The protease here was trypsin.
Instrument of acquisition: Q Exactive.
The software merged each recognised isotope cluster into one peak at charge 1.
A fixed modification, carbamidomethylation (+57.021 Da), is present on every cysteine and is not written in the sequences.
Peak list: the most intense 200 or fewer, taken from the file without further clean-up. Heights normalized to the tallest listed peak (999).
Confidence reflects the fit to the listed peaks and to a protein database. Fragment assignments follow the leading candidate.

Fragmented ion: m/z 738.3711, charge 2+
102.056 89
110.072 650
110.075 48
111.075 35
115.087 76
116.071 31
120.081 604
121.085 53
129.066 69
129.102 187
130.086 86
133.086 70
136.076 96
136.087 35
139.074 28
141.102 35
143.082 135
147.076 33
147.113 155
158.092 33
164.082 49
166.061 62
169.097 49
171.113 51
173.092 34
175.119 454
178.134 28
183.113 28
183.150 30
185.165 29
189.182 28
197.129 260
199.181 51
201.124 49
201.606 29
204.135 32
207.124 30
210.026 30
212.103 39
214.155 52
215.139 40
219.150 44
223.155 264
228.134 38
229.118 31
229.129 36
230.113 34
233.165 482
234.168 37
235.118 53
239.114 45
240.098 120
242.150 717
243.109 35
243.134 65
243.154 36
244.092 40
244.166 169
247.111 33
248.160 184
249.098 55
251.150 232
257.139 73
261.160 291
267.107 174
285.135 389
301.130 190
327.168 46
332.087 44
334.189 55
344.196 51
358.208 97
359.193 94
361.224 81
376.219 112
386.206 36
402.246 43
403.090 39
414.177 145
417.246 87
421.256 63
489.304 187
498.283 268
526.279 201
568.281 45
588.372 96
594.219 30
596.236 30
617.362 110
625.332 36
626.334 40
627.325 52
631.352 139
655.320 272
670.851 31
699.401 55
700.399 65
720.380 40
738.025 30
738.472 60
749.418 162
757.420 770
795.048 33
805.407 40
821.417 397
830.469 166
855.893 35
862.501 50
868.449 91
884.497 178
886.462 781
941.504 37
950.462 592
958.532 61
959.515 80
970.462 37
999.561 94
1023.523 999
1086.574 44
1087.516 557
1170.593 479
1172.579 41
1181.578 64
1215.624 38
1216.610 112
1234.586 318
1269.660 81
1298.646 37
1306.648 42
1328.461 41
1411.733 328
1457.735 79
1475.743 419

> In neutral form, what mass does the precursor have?
1474.728 Da, the result of (m/z minus 1.00728) times 2.

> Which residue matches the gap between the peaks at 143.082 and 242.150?
The gap is 99.068, which matches valine (V), residue mass 99.068.

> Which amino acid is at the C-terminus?
Arginine [R].

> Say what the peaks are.
y1 +R = 175.119, y3 +IE = 417.246, y5 +SI = 617.362, y7 +GM[Oxidation] = 821.417, y8 +E = 950.462, y9 +H = 1087.516, y10 +F = 1234.586, b2 +AA = 143.082, b3 +V = 242.150, b5 +FH = 526.279, b6 +E = 655.320, b11 = 1172.579, y1-17 = 158.092, y6-64 = 700.399, y7-64 = 757.420, y8-64 = 886.462, y9-64 = 1023.523, y10-64 = 1170.593, y11-64 = 1269.660, a2 = 115.087, a3 = 214.155, a5 = 498.283, a6 = 627.325, internal FHE = 414.177, imm(E) = 102.056, imm(H) = 110.072, imm(F) = 120.081, imm(H) 13C = 111.075, imm(F) 13C = 121.085, b3 13C = 243.154

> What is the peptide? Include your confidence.
AAVFHEGM[Oxidation]SIIER (prob. 99%)

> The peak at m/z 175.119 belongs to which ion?
m/z 175.119 = y1; the last residue (R), charge 1+.